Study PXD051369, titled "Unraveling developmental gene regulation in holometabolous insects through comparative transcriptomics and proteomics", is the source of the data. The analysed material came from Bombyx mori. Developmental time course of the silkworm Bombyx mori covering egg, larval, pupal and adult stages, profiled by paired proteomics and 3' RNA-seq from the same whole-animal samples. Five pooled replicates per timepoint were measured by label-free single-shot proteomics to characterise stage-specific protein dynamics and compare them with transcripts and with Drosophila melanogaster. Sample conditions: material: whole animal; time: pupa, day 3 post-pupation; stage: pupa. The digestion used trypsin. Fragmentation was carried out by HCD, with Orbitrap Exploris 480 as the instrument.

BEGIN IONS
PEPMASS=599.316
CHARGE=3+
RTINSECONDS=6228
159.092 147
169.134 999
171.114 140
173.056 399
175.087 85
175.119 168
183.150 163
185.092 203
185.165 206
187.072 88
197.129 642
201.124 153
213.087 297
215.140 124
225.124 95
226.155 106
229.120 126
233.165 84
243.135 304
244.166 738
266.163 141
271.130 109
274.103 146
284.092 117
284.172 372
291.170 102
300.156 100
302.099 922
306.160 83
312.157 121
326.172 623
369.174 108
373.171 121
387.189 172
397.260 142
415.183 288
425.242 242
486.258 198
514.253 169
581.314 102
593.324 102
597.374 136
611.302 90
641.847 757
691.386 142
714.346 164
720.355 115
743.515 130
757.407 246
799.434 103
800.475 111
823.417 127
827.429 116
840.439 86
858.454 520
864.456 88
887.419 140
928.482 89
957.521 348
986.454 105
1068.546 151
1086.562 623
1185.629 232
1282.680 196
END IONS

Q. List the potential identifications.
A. N(deam)GEIVPVEVTC(cam)SLLHK 95%

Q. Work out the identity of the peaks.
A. 284.172 y2, 397.260 y3, 597.374 y5, 757.407 y6, 858.454 y7, 957.521 y8, 1086.562 y9, 1185.629 y10, 593.324 y10 2+, 1282.680 y11, 641.847 y11 2+, 691.386 y12 2+, 173.056 b2, 302.099 b3, 415.183 b4, 514.253 b5, 611.302 b6, 266.163 y2-H2O, 840.439 y7-H2O, 1068.546 y9-H2O, 284.092 b3-H2O, 274.103 a3, 387.189 a4, 486.258 a5, 169.134 internal VP-CO, 187.072 internal GE, 197.129 internal VP, 201.124 internal VT, 215.140 internal EI-CO, 225.124 internal EI-H2O, 229.120 internal VE, 243.135 internal EI, 300.156 internal GEI, 326.172 internal PVE, 425.242 internal VPVE

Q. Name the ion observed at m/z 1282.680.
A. Ion y11 is the peak at m/z 1282.680: the last 11 residues (PVEVTCSLLHK), charge 1+.

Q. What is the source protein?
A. UMP-CMP kinase (732890, Q1HQ94), residues 74 to 89.

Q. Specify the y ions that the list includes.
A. y2, y3, y5, y6, y7, y8, y9, y10, y11 and y12.